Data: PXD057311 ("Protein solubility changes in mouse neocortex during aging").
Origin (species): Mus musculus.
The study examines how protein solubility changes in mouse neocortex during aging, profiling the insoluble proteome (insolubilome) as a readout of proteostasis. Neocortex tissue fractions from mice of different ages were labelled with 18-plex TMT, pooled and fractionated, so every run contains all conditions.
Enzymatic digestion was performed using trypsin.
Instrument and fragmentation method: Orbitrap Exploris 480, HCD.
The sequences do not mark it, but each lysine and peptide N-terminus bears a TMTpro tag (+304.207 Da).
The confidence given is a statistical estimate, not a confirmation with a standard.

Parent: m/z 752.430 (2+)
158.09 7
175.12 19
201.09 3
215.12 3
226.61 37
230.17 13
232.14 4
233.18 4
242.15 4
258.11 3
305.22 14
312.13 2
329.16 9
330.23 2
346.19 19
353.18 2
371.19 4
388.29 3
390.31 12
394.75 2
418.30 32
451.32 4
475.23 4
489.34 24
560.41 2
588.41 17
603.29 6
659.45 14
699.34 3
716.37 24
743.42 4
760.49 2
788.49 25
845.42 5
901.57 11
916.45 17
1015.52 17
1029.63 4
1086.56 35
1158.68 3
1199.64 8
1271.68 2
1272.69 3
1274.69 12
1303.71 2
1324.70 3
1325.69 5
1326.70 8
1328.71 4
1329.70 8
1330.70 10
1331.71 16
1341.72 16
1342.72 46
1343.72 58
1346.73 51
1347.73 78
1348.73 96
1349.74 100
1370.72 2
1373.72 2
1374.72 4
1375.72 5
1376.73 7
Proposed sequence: LAVAELQENGR
Estimated probability: 99%
Alternative assignments: -
Share of listed intensity explained: 36%; Source protein: Glucose 1,6-bisphosphate synthase (Pgm2l1, Q8CAA7); Location: 338-348; Protein's organism: Mus musculus; Precursor neutral mass: 1502.845 Da; Order not shown by the fragments: none
Ions assigned: y1-NH3 (158.09) | y1 (175.12) | y2-NH3 (215.12) | y2 (232.14) | internal AVA (242.15) | cleaved tag (305.22) | y3-NH3 (329.16) | y3 (346.19) | internal ELQ-H2O (353.18) | internal ELQ (371.19) | a1 (390.31) | b1 (418.30) | y4 (475.23) | b2 (489.34) | a3 (560.41) | b3 (588.41) | y5 (603.29) | b4 (659.45) | y6-NH3 (699.34) | y6 (716.37) | precursor-H2O++ (743.42) | a5 (760.49) | b5 (788.49) | y7 (845.42) | b6 (901.57) | y8 (916.45) | y9 (1015.52) | b7 (1029.63) | y10 (1086.56) | b8 (1158.68)